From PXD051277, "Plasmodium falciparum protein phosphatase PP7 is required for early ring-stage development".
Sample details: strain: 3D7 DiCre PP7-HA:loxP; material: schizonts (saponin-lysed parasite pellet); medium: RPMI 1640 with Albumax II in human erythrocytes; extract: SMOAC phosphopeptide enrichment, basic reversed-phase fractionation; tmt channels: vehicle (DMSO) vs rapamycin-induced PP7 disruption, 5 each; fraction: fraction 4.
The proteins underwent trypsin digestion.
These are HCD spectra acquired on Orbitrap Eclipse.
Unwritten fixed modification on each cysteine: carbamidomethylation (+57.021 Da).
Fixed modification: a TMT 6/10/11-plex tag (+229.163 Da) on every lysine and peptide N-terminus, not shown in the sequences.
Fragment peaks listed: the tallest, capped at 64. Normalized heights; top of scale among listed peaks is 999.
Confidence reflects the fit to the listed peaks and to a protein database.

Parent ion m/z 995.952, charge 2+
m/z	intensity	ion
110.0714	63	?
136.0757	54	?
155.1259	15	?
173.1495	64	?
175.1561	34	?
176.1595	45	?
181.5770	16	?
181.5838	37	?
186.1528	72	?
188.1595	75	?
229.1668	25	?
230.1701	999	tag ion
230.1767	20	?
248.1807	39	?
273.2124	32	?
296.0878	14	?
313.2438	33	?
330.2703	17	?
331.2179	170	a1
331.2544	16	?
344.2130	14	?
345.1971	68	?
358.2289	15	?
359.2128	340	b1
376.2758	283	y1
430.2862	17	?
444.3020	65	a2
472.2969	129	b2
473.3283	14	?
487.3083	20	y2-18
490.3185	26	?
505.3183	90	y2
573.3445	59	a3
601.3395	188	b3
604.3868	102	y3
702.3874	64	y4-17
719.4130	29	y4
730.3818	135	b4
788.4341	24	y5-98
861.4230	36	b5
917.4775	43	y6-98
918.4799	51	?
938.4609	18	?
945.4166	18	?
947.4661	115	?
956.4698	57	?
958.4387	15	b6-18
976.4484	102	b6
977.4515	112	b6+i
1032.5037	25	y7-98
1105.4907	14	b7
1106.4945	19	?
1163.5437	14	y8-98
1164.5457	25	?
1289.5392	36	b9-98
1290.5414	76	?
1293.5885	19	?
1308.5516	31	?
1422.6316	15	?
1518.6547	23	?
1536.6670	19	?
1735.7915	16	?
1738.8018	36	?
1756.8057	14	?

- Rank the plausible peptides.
  1. ELEEMDES(+79.97)DVEK | very high, 99%